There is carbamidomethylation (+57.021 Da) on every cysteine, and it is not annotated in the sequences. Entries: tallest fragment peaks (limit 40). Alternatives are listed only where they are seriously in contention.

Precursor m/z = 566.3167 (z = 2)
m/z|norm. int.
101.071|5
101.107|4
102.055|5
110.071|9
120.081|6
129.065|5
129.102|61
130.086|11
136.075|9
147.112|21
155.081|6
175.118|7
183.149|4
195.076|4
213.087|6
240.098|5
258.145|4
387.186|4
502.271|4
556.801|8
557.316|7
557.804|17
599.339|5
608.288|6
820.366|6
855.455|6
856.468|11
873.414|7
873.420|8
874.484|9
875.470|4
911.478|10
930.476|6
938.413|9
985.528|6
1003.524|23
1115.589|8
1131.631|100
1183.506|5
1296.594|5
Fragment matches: y1-18 = 129.102, y8 = 1003.524, y1 = 147.112, p-17^2 = 557.804, y1-17 = 130.086, b7 = 856.468, y7 = 874.484, p-18^2 = 557.316, b8 = 985.528, Imm-E = 102.055, y3-18 = 387.186, b2 = 258.145, a1 = 101.107, y8^2 = 502.271
Candidate: KEDIKLEEK
Estimated confidence: 99%
Theoretical neutral mass: 1130.6183 Da
Precursor mass error: +0.5 ppm
Explained intensity: 42%
Bond coverage: 4 of 8
From protein: pre-mRNA 3' end processing protein WDR33 (WDR33, Q9C0J8)
Protein positions: 526-534
Species: Homo sapiens
Measured neutral mass: 1130.619 Da
Residues whose order the peaks leave open: D3-E7

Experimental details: Source organism: Homo sapiens. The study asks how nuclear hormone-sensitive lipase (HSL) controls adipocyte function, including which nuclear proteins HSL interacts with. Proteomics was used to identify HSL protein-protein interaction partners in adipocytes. The protease here was trypsin. Spectra were acquired on Q Exactive. Peaks come from MaxQuant's processed lists, in which most multiply charged fragments are given as 1+.